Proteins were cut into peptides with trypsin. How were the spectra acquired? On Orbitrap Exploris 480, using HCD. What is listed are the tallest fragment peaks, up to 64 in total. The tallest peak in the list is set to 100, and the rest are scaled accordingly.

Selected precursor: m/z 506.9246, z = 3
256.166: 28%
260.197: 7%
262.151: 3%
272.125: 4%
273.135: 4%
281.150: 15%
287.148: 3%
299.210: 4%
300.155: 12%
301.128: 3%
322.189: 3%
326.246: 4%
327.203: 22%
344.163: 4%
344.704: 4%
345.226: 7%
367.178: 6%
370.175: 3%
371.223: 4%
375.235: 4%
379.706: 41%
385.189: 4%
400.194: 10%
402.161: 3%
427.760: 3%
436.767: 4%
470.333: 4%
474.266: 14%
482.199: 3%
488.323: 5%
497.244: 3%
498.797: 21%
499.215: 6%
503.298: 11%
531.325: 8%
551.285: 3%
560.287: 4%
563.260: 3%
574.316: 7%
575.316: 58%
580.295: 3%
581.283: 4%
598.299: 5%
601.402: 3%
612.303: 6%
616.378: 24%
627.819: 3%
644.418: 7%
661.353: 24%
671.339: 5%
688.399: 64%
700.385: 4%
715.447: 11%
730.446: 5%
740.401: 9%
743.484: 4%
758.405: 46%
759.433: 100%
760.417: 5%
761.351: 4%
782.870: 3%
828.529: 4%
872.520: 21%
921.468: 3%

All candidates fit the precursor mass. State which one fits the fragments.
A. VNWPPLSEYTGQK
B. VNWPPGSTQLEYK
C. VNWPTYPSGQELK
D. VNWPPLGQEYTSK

Candidate C. Count the b and y ions that match: 3 for A, 3 for B, 10 for C and 3 for D.

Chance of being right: 0.99
Marked peaks: {"y7": 758.405, "y7++": 379.706, "y6": 661.353, "b3": 400.194, "y7-H2O": 740.401, "y2": 260.197, "y5": 574.316, "int. PSGQE": 499.215, "int. WPT-H2O": 367.178, "int. PSGQEL": 612.303, "b5": 598.299, "y10++": 560.287, "y3-H2O": 371.223, "int. WPT": 385.189, "y8": 921.468, "int. SGQE": 402.161, "y10-H2O++": 551.285, "b5-H2O": 580.295, "b4": 497.244}